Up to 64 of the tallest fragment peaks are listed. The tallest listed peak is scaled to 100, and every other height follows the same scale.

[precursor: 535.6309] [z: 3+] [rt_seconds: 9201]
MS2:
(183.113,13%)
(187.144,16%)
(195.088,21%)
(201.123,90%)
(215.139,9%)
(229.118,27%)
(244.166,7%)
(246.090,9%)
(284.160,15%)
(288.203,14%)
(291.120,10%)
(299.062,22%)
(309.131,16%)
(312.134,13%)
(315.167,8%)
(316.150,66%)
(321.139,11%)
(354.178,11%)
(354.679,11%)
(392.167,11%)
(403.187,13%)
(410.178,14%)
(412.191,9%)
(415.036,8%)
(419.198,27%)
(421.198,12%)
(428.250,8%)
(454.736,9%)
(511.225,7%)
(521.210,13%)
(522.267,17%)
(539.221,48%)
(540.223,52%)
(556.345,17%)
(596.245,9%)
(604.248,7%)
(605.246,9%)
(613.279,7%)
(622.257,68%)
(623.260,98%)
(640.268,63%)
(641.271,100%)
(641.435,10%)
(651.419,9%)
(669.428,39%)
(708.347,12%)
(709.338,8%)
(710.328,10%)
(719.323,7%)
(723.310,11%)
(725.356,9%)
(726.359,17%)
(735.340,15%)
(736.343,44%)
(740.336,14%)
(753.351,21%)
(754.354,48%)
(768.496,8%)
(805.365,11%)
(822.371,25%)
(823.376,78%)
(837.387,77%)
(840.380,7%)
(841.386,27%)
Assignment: KINSLLVPW[Dioxidation]FAER, 0.40
Measured neutral mass: 1603.871 Da
Annotation:
y6 2+: 419.198
y4: 522.267
b5: 556.345
a6: 641.435
b6-H2O: 651.419
b6: 669.428
y5-NH3: 723.310
y5: 740.336
b7: 768.496
y6: 837.387

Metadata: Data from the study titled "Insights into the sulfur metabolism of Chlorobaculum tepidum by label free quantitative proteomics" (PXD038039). In terms of species, the sample is from Chlorobaculum tepidum TLS. The sample: material: whole cell lysate; time: 20 hours post incubation. Digestion enzyme: trypsin. Acquired with HCD fragmentation.